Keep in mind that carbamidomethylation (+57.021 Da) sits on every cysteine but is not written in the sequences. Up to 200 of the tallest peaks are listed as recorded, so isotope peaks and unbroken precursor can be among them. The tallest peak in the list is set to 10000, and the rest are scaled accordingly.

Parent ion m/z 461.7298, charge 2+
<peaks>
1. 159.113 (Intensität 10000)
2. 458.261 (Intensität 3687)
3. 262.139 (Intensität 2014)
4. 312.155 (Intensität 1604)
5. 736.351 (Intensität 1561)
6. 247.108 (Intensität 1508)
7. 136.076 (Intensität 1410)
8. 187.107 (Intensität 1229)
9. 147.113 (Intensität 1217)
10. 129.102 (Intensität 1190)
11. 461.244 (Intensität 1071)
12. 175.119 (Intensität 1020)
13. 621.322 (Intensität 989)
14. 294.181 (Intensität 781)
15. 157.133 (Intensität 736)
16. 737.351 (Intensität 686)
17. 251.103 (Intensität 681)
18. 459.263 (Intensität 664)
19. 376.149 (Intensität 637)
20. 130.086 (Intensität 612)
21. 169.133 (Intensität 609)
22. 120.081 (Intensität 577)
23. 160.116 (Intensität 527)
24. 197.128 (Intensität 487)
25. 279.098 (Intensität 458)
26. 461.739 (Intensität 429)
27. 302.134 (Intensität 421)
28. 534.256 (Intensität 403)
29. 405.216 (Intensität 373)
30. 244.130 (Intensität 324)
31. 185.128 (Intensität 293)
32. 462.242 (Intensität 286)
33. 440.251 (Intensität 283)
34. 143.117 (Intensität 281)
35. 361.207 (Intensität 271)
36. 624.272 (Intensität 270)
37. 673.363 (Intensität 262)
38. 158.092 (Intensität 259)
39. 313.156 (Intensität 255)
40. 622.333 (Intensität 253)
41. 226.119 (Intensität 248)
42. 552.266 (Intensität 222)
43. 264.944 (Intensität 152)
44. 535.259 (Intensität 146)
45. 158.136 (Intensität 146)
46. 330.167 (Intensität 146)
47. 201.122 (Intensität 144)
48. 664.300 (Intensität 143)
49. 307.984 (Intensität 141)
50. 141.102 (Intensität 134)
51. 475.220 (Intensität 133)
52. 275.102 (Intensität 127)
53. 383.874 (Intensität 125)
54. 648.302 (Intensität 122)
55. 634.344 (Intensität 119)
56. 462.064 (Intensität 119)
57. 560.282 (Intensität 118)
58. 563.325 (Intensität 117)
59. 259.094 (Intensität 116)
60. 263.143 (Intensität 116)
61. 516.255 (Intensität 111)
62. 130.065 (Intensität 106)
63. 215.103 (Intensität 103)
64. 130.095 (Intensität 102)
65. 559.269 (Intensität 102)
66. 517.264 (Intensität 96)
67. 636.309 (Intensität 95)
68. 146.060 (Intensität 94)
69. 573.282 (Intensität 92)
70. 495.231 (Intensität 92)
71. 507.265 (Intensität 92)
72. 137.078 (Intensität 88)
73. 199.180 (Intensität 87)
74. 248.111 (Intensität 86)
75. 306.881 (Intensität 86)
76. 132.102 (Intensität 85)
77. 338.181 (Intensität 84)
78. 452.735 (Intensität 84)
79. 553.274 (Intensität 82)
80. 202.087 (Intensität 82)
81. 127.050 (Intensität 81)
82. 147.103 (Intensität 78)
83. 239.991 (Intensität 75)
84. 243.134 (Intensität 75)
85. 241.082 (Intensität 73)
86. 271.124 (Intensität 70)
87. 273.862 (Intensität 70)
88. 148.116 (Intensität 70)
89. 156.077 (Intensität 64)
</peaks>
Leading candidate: SVDYPVDK
Match probability: 99%
PTMs: none | Elemental formula: C41H63N9O15 | Mass error: +0.7 ppm | Bonds covered: 6 of 7 | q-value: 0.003 | Taxon: Arabidopsis thaliana | Precursor neutral mass: 921.445 Da | Termini: one end was not made by the enzyme | Stretches of unproven order: S1-V2
Assignments:
mz,ion
129.10,y1-H2O
130.09,y1-NH3
136.08,Imm-Y
137.08,Imm-Y isotope
147.11,y1
148.12,y1 isotope
159.11,a2
160.12,a2 isotope
169.13,internal-PV-CO
187.11,b2
197.13,internal-PV
215.10,internal-VD
244.13,y2-H2O
251.10,internal-DY-CO
262.14,y2
263.14,y2 isotope
279.10,internal-DY
302.13,b3
312.16,internal-PVD
313.16,internal-PVD isotope
361.21,y3
376.15,internal-DYP
440.25,y4-H2O
458.26,y4
459.26,y4 isotope
475.22,internal-VDYP
621.32,y5
736.35,y6
737.35,y6 isotope

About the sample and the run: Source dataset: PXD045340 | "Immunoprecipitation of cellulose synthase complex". The analysed material came from Arabidopsis thaliana. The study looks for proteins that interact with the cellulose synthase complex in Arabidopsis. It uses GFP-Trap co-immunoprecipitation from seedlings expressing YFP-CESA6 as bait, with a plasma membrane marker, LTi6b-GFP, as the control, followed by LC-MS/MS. Proteolysis: trypsin. The spectra come from Q Exactive, and fragmentation was by HCD.